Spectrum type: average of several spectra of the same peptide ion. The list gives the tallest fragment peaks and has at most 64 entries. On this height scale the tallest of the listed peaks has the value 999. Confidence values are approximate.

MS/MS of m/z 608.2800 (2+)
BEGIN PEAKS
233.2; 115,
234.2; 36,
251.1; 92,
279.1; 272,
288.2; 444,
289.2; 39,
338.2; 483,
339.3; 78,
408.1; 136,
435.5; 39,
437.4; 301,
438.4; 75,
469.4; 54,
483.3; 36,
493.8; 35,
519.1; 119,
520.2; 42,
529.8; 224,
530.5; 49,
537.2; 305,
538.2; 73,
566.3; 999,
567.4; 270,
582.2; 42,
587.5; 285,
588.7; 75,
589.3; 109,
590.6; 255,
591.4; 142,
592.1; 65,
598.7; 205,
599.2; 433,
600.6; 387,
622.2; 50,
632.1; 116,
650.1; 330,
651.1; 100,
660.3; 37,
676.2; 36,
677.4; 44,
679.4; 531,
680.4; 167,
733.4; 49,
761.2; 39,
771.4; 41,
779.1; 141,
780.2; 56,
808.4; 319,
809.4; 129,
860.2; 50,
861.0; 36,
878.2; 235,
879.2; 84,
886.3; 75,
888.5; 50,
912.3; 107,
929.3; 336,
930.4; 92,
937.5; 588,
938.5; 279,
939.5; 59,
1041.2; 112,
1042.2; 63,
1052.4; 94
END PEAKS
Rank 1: YDEEIEVYR - high, 99%
Chemical formula: C54H78N12O20
Calculated monoisotopic mass: 1214.5455 Da
Intensity explained: 53%
Residues whose order the peaks leave open: Y8-R9
Assignments: 338.2: y2 | 437.4: y3 | 566.3: y4 | 679.4: y5 | 808.4: y6 | 937.5: y7 | 469.4: y7^2+ | 1052.4: y8 | 279.1: b2 | 408.1: b3 | 537.2: b4 | 519.1: b4-H2O | 251.1: a2 | 599.2: precursor-H2O^2+ | 438.4: y3 13C | 538.2: b4 13C | 567.4: y4 13C | 680.4: y5 13C | 809.4: y6 13C | 938.5: y7 13C

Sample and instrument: The biological material was derived from Rattus norvegicus. Fragmentation = CID. Fragment tolerance: 0.5 m/z.